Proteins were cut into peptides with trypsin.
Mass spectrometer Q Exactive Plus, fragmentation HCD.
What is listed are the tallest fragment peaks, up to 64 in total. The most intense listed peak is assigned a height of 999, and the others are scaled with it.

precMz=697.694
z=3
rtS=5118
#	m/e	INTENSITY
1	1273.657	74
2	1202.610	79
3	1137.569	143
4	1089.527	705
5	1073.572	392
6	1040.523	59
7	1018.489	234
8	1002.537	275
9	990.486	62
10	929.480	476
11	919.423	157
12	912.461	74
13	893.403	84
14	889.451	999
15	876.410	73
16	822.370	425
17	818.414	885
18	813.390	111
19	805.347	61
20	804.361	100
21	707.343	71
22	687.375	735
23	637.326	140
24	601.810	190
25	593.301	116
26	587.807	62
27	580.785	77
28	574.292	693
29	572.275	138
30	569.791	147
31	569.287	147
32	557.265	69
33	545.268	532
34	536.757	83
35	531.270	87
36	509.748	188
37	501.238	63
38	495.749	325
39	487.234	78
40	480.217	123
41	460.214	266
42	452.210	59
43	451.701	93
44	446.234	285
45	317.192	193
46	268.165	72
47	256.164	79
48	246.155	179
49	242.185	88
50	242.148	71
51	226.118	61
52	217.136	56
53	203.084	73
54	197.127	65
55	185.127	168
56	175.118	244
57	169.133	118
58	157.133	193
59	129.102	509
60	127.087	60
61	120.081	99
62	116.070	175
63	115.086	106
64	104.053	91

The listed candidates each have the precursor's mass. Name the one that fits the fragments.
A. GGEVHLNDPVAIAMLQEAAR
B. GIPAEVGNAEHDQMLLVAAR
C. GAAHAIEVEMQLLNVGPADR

(A)
Matched b and y fragment ions: 24 for A, 5 for B and 1 for C.

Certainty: confident, 99%
Interpreted peaks: immonium M (104.053), int AI-CO (157.133), int PV-CO (169.133), y1 (175.118), int AI (185.127), int PV (197.127), int AM (203.084), int LQ (242.148), y2 (246.155), int AIA (256.164), int PVA (268.165), y3 (317.192), y4 (446.234), b9-NH3^2 (451.701), b9^2 (460.214), b5 (480.217), b10-NH3^2 (501.238), b10^2 (509.748), b11-NH3^2 (536.757), b11^2 (545.268), y5-NH3 (557.265), y5 (574.292), b6 (593.301), b12^2 (601.810), b13^2 (637.326), y6 (687.375), b7 (707.343), b8-H2O (804.361), b8-NH3 (805.347), y7 (818.414), b8 (822.370), y8 (889.451), b9 (919.423), y9 (1002.537), b10 (1018.489), y10 (1073.572), b11 (1089.527), b12 (1202.610), b13 (1273.657)